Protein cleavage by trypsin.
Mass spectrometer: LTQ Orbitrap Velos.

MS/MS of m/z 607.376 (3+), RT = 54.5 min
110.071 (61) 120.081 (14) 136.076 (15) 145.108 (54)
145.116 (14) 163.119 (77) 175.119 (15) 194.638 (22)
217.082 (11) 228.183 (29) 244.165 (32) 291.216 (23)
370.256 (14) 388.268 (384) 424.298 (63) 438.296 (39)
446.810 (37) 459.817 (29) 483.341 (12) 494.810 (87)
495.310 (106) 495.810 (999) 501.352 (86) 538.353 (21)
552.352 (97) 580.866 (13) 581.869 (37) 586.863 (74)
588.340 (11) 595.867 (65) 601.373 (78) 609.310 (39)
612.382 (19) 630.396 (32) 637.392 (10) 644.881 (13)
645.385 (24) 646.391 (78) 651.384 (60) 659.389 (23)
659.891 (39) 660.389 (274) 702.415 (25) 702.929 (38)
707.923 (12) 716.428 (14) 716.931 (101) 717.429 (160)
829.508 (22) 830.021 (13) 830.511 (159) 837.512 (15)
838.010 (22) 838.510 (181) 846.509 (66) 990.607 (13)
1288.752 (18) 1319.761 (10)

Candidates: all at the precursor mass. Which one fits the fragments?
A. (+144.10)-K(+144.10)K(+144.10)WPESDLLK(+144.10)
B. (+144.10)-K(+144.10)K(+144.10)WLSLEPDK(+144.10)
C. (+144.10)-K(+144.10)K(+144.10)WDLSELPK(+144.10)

C
The b and y ions that match come to 3 for A, 4 for B and 16 for C.

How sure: near certain
Annotated peaks:
y2²⁺ 194.638
int(SE) 217.082
y1 291.216
y2-H2O 370.256
y2 388.268
b3²⁺ 438.296
y3-H2O 483.341
b4²⁺ 495.810
y3 501.352
b5²⁺ 552.352
b6-H2O²⁺ 586.863
b6²⁺ 595.867
precursor-H2O³⁺ 601.373
y4-H2O 612.382
y4 630.396
b7-H2O²⁺ 651.384
b7²⁺ 660.389
y9²⁺ 702.415
b8-H2O²⁺ 707.923
b8²⁺ 716.931
y5 717.429
y6 830.511
b4 990.607
b7 1319.761